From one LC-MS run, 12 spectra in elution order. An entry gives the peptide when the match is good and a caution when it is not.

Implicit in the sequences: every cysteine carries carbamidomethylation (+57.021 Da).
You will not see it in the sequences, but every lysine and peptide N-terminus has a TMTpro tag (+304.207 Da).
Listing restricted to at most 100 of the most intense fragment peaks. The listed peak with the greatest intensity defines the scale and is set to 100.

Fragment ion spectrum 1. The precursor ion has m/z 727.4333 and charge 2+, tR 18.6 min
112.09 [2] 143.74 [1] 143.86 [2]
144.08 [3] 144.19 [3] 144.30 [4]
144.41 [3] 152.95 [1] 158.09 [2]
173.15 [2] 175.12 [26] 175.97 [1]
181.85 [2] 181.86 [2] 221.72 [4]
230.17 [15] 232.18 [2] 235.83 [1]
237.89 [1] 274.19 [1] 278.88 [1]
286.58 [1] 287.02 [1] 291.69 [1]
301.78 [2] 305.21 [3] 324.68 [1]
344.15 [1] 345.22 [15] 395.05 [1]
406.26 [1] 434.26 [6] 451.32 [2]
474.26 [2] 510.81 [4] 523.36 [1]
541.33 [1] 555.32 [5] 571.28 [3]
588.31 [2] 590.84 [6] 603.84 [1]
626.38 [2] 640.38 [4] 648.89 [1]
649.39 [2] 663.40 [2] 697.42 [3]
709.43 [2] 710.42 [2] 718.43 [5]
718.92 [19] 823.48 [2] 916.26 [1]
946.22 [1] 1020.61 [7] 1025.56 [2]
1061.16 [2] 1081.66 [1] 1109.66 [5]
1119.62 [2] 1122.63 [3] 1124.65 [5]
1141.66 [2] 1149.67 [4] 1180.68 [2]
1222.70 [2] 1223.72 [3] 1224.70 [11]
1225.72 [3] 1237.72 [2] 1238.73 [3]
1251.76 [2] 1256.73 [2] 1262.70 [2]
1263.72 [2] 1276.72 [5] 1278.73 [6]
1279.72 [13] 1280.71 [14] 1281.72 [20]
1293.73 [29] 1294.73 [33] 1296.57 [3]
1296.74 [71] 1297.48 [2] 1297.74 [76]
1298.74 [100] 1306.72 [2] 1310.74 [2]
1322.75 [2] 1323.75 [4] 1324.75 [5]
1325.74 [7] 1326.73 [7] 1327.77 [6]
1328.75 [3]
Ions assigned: 175.12 y1 | 718.92 p-17(2+) | 345.22 y3 | 1020.61 y6 | 434.26 b1 | 590.84 b5(2+) | 718.43 p-18(2+) | 555.32 b4(2+) | 1109.66 b4 | 510.81 y6(2+) | 640.38 b6(2+) | 305.21 cleaved tag | 571.28 y5-17 | 474.26 y4 | 1180.68 b5 | 112.09 imm(R-17) | 158.09 y1-17 | 588.31 y5 | 274.19 y2 | 406.26 a1
First choice: EKNEAVR
ID confidence: 0.85
Modified residues: only the fixed ones; Formula: C50[13C]14H110N14[15N]4O19; Theoretical neutral mass: 1452.8546 Da; Intensity explained: 18%; Neutral mass: 1452.852 Da; Residues the ladder does not order: none

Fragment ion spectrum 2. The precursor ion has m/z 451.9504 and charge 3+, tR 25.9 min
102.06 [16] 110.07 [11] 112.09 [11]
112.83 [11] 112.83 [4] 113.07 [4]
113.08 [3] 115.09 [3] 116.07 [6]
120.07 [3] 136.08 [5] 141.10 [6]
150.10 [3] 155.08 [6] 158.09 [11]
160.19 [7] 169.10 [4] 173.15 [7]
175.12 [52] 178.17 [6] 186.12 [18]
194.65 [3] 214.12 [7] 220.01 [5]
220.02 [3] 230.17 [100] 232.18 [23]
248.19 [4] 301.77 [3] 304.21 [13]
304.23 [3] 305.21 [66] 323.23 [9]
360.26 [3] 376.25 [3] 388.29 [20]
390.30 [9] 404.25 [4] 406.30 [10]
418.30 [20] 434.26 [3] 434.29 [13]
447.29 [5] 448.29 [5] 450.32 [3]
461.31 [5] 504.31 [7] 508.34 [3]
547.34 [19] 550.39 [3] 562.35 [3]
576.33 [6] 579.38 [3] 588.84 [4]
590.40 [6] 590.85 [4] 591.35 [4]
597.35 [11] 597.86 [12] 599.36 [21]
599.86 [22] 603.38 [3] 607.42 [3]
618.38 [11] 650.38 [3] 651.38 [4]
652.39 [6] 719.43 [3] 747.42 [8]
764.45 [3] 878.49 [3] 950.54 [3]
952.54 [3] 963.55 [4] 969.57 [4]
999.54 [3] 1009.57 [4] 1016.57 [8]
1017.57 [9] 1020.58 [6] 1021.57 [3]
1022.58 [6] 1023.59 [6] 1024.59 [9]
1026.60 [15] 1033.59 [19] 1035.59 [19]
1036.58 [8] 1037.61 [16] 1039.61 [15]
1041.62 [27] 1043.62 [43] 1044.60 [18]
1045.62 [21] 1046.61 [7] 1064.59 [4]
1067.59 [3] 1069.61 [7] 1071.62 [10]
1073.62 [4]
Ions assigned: none made
First choice: unassigned
Neutral mass: 1352.829 Da

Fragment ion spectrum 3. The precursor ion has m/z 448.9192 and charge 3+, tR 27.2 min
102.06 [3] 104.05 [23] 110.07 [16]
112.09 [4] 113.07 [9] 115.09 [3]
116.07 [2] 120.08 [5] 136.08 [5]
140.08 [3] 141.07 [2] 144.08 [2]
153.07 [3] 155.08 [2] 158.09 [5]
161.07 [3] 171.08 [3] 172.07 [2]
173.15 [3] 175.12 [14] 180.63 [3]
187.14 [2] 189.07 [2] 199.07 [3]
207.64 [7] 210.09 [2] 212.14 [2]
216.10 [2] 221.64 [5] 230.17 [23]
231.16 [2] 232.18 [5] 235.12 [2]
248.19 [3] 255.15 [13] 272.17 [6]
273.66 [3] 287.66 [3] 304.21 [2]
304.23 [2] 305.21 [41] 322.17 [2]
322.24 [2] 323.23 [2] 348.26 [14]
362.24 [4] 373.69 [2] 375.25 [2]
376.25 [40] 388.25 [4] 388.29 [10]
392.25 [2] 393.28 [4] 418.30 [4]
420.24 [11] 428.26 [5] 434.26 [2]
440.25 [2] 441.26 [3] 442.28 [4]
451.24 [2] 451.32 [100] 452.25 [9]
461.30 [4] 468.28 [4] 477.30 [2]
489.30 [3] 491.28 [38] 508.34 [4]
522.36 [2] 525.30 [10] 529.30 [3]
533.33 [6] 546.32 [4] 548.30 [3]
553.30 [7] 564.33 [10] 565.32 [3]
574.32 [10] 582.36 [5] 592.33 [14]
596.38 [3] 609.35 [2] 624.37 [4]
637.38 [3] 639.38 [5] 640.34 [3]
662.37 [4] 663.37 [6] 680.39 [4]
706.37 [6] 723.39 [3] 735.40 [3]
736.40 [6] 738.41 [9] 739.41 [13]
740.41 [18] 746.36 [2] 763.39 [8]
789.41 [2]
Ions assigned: 451.32 y1 | 305.21 cleaved tag | 376.25 b1 | 491.28 b2 | 104.05 imm(M) | 592.33 b3 | 348.26 a1 | 564.33 a3 | 574.32 b3-18 | 763.39 b5 | 736.40 y4-17 | 706.37 b4 | 582.36 y2 | 639.38 y3 | 735.40 a5 | 746.36 b5-17
First choice: ADTNGMK
ID confidence: 0.90
Modified residues: only the fixed ones; Formula: C44[13C]14H99N11[15N]4O18S; Theoretical neutral mass: 1343.7364 Da; Intensity explained: 45%; Neutral mass: 1343.736 Da; Residues the ladder does not order: none

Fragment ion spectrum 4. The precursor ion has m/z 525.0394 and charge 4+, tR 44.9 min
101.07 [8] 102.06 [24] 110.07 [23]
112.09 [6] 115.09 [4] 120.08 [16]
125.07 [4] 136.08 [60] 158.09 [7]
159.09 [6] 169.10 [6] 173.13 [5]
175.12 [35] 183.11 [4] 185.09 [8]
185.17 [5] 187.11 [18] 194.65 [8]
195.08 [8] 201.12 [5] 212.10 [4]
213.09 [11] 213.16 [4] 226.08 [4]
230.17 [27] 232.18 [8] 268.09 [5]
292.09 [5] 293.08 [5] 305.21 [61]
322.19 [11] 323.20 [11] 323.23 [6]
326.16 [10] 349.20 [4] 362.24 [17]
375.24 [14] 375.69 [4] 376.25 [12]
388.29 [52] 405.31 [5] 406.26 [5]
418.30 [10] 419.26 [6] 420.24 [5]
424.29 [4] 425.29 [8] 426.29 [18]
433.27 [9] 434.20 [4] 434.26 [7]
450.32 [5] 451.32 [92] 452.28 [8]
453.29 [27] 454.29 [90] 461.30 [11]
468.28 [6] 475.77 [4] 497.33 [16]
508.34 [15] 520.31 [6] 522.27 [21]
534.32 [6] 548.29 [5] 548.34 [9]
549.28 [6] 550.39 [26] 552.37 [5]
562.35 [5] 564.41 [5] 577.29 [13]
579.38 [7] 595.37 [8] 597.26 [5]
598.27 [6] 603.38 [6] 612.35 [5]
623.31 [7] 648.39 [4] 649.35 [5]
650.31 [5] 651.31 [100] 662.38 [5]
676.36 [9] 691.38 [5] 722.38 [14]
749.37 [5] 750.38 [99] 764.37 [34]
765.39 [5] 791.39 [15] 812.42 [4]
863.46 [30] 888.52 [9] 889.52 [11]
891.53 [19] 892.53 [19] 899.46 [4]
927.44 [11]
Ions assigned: none made
First choice: none found
Neutral mass: 2096.128 Da

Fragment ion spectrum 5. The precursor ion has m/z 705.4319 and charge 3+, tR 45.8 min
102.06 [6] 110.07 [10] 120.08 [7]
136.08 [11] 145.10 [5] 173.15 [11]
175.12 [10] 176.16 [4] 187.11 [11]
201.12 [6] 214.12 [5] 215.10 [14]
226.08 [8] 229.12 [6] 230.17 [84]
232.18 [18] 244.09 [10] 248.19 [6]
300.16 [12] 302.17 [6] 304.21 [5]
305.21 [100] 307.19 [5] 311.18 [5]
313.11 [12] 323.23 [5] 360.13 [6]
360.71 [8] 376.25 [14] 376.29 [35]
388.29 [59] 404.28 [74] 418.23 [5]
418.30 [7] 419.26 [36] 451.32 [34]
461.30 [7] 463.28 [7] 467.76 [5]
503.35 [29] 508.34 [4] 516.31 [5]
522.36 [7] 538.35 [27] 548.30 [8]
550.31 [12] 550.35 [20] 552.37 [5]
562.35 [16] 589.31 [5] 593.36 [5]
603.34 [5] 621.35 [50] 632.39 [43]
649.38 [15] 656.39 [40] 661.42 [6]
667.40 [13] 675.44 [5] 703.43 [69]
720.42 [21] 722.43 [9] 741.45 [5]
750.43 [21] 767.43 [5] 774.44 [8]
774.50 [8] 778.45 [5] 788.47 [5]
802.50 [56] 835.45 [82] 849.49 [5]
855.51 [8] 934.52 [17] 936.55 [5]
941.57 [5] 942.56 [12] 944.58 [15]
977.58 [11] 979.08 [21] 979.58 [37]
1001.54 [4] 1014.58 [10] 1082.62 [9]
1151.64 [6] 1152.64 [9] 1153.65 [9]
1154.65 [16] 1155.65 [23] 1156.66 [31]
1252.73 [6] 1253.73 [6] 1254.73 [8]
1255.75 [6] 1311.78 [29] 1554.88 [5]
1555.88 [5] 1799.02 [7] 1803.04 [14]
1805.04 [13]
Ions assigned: none made
First choice: unassigned
Neutral mass: 2113.274 Da

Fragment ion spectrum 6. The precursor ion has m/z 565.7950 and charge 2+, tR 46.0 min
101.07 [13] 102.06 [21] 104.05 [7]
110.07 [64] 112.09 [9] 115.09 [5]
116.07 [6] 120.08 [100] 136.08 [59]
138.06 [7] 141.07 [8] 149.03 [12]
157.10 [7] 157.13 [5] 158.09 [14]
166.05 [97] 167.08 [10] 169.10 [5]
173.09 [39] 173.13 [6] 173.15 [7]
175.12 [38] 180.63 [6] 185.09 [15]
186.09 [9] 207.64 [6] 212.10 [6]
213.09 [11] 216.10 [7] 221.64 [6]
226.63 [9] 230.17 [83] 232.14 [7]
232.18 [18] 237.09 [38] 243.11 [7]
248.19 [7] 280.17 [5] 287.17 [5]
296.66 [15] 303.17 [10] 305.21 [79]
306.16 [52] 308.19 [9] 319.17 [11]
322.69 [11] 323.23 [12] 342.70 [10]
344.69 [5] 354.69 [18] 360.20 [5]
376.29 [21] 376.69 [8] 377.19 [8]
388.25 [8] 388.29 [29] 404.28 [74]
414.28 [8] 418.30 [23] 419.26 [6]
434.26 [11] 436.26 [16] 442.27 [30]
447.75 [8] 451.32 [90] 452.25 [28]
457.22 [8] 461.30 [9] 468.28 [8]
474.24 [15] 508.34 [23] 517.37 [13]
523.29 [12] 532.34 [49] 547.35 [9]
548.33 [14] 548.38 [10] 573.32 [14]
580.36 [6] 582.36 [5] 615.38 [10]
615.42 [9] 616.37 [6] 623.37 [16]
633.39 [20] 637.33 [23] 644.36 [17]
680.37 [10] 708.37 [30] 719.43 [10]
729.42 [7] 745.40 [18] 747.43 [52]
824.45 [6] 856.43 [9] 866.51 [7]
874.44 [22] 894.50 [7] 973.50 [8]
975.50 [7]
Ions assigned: 120.08 imm(F) | 166.05 y1 | 305.21 cleaved tag | 404.28 b1 | 747.43 b4 | 532.34 b2 | 173.09 y2-64 | 237.09 y2 | 102.06 y1-64 | 376.29 a1 | 633.39 b3 | 101.07 imm(Q) | 615.38 b3-18 | 719.43 a4 | 866.51 a5 | 104.05 imm(M) | 729.42 b4-18 | 894.50 b5
First choice: VQTNFAM[Oxidation]
ID confidence: 0.85
Modified residues: oxidation on M7; Formula: C43[13C]7H80N10[15N]2O15S; Theoretical neutral mass: 1129.5762 Da; Intensity explained: 35%; Neutral mass: 1129.575 Da; Residues the ladder does not order: none

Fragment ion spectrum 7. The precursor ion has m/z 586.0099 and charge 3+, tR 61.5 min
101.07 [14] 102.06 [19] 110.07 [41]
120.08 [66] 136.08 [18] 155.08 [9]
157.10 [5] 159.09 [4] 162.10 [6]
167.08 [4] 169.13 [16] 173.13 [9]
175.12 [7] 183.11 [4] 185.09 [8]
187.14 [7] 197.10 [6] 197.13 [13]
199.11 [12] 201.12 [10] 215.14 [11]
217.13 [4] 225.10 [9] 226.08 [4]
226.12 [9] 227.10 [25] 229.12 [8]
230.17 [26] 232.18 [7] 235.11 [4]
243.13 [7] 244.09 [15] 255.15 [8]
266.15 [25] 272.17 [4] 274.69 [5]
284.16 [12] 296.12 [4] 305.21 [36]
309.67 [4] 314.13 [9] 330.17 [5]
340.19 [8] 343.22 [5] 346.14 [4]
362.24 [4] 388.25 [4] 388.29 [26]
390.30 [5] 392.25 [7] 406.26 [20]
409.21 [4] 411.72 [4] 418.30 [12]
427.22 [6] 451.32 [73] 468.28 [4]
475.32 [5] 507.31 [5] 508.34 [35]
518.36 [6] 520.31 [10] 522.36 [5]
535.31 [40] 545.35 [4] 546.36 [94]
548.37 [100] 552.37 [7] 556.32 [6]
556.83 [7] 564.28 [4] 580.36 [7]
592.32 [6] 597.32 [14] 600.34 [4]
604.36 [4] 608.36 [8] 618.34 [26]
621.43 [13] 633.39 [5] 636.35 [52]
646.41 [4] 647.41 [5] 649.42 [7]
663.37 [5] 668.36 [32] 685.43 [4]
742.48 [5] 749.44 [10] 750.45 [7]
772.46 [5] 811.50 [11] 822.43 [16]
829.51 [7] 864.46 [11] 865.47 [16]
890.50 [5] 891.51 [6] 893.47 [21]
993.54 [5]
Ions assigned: 451.32 y1 | 305.21 cleaved tag | 508.34 y2 | 668.36 b3 | 893.47 b6 | 102.06 imm(E) | 136.08 imm(Y) | 865.47 a6 | 822.43 b5 | 597.32 b2 | 621.43 y3 | 226.12 internal-APG | 468.28 b1
First choice: YEAPGAIELGK
ID confidence: 0.95
Modified residues: only the fixed ones; Formula: C68[13C]14H132N14[15N]4O23; Theoretical neutral mass: 1755.0064 Da; Intensity explained: 22%; Neutral mass: 1755.008 Da; Residues the ladder does not order: P4-G5, I7-E8
Probable co-eluting peptide: TETLDQFSPELSHPK (4+, m/z 585.07): 535.31 b2 | 548.37 y2 | 636.35 b3 | 685.43 y3 | 749.44 b4 | 772.46 y4 | 864.46 b5

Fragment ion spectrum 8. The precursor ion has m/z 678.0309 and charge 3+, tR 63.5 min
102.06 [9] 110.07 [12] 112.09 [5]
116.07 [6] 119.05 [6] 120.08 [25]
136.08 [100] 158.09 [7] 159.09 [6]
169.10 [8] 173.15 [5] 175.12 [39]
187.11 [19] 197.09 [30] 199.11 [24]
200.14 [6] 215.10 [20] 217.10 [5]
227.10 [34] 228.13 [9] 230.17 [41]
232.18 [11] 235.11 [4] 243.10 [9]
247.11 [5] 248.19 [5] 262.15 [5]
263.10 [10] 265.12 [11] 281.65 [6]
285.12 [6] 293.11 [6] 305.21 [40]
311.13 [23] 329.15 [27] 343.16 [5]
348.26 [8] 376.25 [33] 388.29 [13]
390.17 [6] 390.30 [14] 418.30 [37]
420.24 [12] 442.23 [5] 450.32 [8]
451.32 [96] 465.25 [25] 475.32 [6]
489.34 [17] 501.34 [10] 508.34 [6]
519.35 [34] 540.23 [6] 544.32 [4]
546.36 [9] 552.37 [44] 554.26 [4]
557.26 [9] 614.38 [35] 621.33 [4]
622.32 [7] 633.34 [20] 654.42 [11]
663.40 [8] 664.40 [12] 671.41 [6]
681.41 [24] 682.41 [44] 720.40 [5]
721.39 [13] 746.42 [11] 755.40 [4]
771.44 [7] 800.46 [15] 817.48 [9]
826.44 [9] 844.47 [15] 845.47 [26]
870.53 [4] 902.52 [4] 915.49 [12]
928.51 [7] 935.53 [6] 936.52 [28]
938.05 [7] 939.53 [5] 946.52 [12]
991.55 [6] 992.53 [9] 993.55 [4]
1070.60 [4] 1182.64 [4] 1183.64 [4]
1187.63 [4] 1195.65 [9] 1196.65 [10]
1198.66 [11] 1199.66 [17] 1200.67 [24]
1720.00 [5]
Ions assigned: 305.21 cleaved tag | 175.12 y1 | 845.47 b5 | 465.25 b1 | 633.34 b3 | 746.42 b4 | 771.44 y7 | 158.09 y1-17 | 112.09 imm(R-17) | 870.53 y8 | 544.32 y5
First choice: CPALVDSDVNLQVAAR
ID confidence: 0.85
Modified residues: only the fixed ones; Formula: C80[13C]7H147N23[15N]2O28S; Theoretical neutral mass: 2031.0744 Da; Intensity explained: 13%; Neutral mass: 2031.071 Da; Residues the ladder does not order: P2-A3, D6-D8, N10-L11, Q12-A15

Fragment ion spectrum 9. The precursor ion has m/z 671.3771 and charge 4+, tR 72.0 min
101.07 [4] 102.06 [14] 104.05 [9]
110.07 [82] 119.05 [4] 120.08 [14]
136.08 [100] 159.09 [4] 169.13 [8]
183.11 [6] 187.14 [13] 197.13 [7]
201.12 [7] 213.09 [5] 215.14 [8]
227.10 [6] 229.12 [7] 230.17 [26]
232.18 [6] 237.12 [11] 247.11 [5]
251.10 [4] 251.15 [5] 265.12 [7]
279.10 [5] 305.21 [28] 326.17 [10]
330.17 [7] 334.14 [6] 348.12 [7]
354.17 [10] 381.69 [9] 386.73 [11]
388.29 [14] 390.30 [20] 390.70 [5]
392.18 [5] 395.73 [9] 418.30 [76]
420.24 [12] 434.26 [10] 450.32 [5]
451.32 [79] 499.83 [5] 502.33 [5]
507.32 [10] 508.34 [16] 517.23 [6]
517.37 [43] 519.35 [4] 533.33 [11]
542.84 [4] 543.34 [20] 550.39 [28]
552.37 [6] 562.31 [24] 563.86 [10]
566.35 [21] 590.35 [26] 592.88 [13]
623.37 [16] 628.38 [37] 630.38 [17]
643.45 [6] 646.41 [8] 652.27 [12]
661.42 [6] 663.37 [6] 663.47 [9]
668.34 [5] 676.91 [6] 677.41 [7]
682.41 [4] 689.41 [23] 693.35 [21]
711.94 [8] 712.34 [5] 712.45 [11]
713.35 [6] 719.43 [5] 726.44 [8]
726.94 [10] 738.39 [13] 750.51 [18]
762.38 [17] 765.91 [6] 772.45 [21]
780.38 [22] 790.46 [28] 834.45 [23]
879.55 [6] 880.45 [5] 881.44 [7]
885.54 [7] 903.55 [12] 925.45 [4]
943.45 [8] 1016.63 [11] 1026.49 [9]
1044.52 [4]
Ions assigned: none made
First choice: unassigned
Neutral mass: 2681.479 Da

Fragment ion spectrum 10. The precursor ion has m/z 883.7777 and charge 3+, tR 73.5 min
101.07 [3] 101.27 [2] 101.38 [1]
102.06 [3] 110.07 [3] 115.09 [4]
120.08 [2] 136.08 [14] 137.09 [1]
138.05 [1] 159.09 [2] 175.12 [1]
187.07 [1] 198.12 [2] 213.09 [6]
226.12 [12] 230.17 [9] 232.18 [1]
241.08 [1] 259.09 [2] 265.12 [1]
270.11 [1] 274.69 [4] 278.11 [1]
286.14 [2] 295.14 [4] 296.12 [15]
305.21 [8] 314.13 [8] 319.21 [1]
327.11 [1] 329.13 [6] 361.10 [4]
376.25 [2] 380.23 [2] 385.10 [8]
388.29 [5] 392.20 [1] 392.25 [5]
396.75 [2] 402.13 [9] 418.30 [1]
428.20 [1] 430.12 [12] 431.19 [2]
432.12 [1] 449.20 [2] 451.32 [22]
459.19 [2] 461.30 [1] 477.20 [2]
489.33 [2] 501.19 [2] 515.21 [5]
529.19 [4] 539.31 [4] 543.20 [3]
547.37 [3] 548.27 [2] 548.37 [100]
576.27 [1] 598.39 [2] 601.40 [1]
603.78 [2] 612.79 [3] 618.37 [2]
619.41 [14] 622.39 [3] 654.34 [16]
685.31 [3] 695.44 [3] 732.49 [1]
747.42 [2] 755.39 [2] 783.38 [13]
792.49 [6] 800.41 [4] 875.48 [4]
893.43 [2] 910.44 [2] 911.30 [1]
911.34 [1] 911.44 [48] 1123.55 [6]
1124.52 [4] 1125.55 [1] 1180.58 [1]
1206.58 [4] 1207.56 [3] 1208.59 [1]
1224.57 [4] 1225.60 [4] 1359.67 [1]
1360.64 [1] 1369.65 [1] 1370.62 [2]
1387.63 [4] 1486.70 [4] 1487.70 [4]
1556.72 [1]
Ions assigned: none made
First choice: no confident match
Neutral mass: 2648.311 Da

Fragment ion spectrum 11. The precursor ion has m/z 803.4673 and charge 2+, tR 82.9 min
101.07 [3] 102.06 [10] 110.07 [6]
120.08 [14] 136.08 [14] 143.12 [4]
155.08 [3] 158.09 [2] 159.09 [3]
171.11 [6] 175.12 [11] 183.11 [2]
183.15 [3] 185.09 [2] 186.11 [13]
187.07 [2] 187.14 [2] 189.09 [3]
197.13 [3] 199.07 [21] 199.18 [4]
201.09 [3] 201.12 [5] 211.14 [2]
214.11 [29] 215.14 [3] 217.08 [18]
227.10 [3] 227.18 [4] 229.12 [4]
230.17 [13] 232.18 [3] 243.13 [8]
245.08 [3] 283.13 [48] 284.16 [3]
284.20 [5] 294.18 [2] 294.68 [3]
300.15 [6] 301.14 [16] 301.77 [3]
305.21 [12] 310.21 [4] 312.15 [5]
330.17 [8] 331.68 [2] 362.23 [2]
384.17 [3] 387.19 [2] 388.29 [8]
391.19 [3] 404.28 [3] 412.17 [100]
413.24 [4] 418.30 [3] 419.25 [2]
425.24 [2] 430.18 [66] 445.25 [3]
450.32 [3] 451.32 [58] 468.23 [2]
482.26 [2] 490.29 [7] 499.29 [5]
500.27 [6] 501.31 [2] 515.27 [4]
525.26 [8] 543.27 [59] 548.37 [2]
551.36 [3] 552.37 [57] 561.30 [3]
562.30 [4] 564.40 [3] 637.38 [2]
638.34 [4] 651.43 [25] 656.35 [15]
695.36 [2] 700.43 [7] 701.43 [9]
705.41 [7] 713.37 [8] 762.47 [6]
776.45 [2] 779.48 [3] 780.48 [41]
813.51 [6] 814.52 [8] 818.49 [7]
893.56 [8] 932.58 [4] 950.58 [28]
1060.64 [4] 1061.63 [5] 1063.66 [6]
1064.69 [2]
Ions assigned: 451.32 y1 | 780.48 y4 | 950.58 y6 | 651.43 y3 | 120.08 imm(F) | 305.21 cleaved tag | 102.06 imm(E) | 893.56 y5 | 330.17 internal-LES | 300.15 internal-GLE | 762.47 y4-18 | 312.15 internal-LES-18 | 564.40 y2 | 387.19 internal-GLES
First choice: M[Oxidation]GFGLESIK
ID confidence: 0.80
Neutral mass: 1604.920 Da

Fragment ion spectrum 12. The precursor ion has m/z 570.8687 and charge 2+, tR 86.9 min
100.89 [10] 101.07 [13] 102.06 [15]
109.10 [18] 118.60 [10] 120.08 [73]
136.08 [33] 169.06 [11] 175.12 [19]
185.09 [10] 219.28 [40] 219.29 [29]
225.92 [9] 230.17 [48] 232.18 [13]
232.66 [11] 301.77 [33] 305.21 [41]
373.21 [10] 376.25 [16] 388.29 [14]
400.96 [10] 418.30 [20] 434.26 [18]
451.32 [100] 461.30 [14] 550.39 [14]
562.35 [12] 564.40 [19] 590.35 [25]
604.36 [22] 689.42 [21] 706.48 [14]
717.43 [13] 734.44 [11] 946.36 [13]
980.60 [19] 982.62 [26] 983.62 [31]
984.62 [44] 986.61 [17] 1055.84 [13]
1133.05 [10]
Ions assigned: none made
First choice: unassigned
Neutral mass: 1139.723 Da

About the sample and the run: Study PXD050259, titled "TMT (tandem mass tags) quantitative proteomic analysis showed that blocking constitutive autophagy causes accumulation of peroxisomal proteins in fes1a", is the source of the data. Sample species: Arabidopsis thaliana. Sample conditions: material: seedlings; medium: MS solid medium. Proteins were subjected to digestion with trypsin. Data were collected with HCD fragmentation on Q Exactive HF.